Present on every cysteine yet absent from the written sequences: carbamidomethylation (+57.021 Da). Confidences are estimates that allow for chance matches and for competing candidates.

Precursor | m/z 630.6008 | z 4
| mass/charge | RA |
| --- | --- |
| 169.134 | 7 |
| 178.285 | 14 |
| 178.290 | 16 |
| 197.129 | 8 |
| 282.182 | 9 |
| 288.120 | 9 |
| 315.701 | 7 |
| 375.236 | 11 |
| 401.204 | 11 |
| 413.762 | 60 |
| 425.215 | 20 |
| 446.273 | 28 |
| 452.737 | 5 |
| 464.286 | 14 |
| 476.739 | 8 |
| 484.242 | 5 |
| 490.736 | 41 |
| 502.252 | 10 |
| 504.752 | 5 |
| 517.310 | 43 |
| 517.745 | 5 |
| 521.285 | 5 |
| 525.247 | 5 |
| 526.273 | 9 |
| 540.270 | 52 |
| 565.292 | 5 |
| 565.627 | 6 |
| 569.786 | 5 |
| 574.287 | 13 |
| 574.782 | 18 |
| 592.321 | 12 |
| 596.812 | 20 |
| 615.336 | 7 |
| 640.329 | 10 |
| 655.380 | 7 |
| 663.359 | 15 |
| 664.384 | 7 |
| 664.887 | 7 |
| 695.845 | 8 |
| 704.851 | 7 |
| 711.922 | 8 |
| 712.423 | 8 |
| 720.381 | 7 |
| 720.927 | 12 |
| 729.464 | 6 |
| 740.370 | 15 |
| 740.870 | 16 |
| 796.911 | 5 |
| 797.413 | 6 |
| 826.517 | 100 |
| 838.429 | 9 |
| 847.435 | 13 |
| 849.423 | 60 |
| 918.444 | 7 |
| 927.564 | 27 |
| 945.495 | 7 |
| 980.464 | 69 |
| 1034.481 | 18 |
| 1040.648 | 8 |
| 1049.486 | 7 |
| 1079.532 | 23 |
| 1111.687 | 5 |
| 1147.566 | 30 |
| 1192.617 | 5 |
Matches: {"ALHQAAAGEMVLSEALTPVLAASLR": "99%"}
Modified residues: none | Elemental formula: C110H187N31O34S | Theoretical neutral mass: 2518.3577 Da | Explained intensity: 80% | Bond coverage: 18 of 24 | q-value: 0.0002 | Protein: Nitrate/nitrite response regulator protein NarL (narL, P0AF30) | Protein positions: 119-143 | Protein's organism: Escherichia coli | Order not shown by the fragments: A1-A5, S23-R25
Peak identities: 375.236 [y3+] | 446.273 [y4+] | 517.310 [y5+] | 315.701 [y6++] | 729.464 [y7+] | 826.517 [y8+] | 413.762 [y8++] | 927.564 [y9+] | 464.286 [y9++] | 1040.648 [y10+] | 1111.687 [y11+] | 664.384 [y13++] | 720.927 [y14++] | 521.285 [b5+] | 592.321 [b6+] | 663.359 [b7+] | 720.381 [b8+] | 849.423 [b9+] | 425.215 [b9++] | 980.464 [b10+] | 490.736 [b10++] | 1079.532 [b11+] | 540.270 [b11++] | 1192.617 [b12+] | 596.812 [b12++] | 640.329 [b13++] | 704.851 [b14++] | 740.370 [b15++] | 796.911 [b16++] | 847.435 [b17++] | 945.495 [b19++] | 655.380 [y13-H2O++] | 711.922 [y14-H2O++] | 695.845 [b14-H2O++] | 838.429 [b17-H2O++] | 169.134 [PV-CO internal] | 197.129 [PV internal] | 288.120 [SEA internal] | 401.204 [LSEA internal] | 664.887 [y13++ isotope] | 712.423 [y14-H2O++ isotope] | 740.870 [b15++ isotope] | 797.413 [b16++ isotope]

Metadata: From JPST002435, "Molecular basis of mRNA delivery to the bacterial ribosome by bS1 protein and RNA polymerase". The sample originates from Escherichia coli. Sample details: fraction: peptide SEC fraction 6. The digestion used trypsin. For these measurements the instrument was Orbitrap Fusion Lumos and fragmentation was done by HCD.